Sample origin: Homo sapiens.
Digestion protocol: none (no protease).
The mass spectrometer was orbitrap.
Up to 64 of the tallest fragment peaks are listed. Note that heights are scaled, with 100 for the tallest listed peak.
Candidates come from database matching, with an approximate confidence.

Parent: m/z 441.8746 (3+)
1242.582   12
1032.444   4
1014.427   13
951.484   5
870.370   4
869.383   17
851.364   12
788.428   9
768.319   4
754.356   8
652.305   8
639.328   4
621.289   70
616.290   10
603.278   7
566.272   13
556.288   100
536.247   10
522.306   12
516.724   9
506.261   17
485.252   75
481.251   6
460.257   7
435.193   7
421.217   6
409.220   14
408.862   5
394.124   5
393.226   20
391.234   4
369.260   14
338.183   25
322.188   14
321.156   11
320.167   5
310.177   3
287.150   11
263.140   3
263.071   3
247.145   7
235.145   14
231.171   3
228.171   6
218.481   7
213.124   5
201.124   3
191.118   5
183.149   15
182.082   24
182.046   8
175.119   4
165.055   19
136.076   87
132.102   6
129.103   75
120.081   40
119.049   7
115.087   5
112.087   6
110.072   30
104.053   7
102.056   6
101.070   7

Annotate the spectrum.
182.082 y1 +Y, 338.183 y2 +R, 485.252 y3 +F, 556.288 y4 +A, 228.171 b2 +KV, 391.234 b3 +Y, 506.261 b4 +D, 621.289 b5 +D, 768.319 b6 +M(ox), 321.156 y2-NH3, 639.328 y5-CH4SO, 754.356 y6-CH4SO, 869.383 y7-CH4SO, 1032.444 y8-CH4SO, 603.278 b5-H2O, 235.145 int. VY-CO, 263.071 int. DM(ox), 263.140 int. VY, 394.124 int. YDD, 104.053 Imm-M, 112.087 Imm-R-NH3, 120.081 Imm-F, 136.076 Imm-Y

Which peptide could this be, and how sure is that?
KVYDDM(ox)AFRY (confidence 0.99)

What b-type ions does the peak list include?
b2, b3, b4, b5 and b6.